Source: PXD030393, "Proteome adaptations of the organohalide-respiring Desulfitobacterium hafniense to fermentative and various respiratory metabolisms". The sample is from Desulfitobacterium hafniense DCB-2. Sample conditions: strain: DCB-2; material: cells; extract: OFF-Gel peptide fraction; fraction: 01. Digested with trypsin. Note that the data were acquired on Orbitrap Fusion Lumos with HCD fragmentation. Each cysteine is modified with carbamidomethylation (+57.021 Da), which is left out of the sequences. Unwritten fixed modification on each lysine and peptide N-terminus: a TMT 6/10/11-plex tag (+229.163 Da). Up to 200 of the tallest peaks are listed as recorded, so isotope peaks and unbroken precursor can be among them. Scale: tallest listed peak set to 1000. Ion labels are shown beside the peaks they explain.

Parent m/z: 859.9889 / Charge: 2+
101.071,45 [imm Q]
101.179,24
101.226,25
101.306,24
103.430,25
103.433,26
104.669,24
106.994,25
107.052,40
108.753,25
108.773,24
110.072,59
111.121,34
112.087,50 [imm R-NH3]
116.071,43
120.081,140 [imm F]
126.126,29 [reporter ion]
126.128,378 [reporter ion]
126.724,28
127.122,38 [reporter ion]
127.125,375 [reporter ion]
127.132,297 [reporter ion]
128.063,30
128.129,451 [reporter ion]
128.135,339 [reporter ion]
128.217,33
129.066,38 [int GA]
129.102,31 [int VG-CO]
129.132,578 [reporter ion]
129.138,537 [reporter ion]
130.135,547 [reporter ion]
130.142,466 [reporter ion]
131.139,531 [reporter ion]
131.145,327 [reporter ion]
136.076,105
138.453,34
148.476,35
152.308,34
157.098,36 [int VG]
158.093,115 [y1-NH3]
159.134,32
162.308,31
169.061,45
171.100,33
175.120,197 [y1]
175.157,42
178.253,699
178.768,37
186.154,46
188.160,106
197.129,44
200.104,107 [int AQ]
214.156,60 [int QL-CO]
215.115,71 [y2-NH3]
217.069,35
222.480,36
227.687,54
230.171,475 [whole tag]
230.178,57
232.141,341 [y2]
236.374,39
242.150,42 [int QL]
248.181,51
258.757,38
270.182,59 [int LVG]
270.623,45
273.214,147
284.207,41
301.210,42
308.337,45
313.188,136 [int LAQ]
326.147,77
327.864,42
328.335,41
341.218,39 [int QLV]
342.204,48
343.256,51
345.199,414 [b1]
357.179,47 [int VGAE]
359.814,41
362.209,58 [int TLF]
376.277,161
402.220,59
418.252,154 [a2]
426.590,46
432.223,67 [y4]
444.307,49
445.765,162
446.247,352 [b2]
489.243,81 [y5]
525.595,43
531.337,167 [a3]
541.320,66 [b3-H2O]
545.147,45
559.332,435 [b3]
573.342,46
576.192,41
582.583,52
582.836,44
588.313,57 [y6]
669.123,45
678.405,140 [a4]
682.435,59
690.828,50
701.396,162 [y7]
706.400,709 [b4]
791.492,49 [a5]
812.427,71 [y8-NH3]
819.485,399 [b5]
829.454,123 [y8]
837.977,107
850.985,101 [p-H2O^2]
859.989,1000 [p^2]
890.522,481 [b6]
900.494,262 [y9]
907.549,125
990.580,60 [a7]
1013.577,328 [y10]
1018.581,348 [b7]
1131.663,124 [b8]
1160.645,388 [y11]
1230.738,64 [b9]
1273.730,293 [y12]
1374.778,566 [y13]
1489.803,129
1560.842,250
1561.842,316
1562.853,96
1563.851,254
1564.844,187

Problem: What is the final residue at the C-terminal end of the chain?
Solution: Arginine (R)

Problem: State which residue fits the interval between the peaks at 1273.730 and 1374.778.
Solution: The interval measures 101.048 and matches threonine (T), residue mass 101.048.

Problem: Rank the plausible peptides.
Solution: DTLFLAQLVGAEGR 0.99

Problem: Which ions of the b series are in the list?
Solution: b1, b2, b3, b4, b5, b6, b7, b8 and b9.

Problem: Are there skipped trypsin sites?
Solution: None present.

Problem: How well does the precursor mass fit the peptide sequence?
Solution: The error is +3.9 ppm, given a calculated m/z of 859.9856.

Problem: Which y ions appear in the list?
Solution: y1, y2, y4, y5, y6, y7, y8, y9, y10, y11, y12 and y13.